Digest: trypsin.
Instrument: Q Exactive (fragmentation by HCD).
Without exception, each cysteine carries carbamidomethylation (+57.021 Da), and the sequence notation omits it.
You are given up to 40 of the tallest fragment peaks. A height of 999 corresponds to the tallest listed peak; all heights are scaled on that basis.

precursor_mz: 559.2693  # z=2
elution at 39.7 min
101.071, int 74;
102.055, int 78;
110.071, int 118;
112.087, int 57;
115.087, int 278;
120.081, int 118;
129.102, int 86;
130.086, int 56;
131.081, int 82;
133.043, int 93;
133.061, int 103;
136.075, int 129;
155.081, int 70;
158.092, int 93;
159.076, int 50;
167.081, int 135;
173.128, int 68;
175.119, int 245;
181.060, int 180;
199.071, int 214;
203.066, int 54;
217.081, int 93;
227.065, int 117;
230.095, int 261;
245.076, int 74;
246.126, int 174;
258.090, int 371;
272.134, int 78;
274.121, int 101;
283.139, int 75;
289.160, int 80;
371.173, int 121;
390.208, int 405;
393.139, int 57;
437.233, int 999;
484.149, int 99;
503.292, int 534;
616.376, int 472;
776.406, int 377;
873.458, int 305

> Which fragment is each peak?
175.119 y(1) +R | 289.160 y(2) +N | 390.208 y(3) +T | 503.292 y(4) +L | 616.376 y(5) +I | 158.092 y(1)-17 | 272.134 y(2)-17 | 484.149 b(4)-18 | 133.043 a(1) | 102.055 E immonium | 112.087 R-17 immonium

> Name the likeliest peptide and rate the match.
{"CDEPILTNR": "98%"}

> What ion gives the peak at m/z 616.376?
Ion y(5) is the peak at m/z 616.376: the last 5 residues (ILTNR), charge 1+.

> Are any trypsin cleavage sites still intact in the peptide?
None present.

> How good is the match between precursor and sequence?
With a calculated m/z of 559.2690, the error comes to +0.6 ppm.

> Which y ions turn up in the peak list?
y1, y2, y3, y4 and y5.